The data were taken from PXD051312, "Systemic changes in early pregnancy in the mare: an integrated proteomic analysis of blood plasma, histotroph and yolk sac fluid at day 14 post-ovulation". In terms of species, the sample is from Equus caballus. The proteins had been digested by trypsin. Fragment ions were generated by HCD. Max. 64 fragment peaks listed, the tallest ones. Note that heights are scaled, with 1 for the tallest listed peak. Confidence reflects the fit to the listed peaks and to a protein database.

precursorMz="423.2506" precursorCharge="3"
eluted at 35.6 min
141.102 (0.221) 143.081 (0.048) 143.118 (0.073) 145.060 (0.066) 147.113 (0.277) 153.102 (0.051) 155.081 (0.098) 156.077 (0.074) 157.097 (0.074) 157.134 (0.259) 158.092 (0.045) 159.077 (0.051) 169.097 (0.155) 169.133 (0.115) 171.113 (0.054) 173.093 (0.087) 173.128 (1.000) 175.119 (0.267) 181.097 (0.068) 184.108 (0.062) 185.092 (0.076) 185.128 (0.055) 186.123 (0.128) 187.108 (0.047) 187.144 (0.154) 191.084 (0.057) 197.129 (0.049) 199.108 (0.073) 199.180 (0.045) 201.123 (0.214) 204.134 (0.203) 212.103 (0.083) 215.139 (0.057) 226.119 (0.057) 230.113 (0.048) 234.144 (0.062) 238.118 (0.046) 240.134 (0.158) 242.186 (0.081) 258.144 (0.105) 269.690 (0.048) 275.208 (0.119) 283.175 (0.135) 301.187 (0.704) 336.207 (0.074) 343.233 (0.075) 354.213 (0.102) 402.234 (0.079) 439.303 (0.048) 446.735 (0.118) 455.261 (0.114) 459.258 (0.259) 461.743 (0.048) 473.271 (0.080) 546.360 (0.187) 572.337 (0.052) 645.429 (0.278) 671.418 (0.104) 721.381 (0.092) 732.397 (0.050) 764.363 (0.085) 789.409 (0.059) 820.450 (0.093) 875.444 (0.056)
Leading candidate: GATPGKALVATPGK
Certainty: very strong, 99%
Mods: none | Error: +0.3 ppm | Intensity explained: 26% | Cleavages seen: 7 of 13 | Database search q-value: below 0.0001 | Protein's organism: Equus caballus | Precursor neutral mass: 1266.730 Da | Residues the ladder does not order: G1-T3, P4-L8
Assigned peaks: y3 = 301.187 | y1 = 147.113 | y2 = 204.134 | y3-18 = 283.175 | y2-18 = 186.123 | y5-18 = 455.261 | int(PGKA) = 354.213 | b3-18 = 212.103 | y5 = 473.271 | y4 = 402.234 | y6 = 572.337 | b3 = 230.113 | y2-17 = 187.108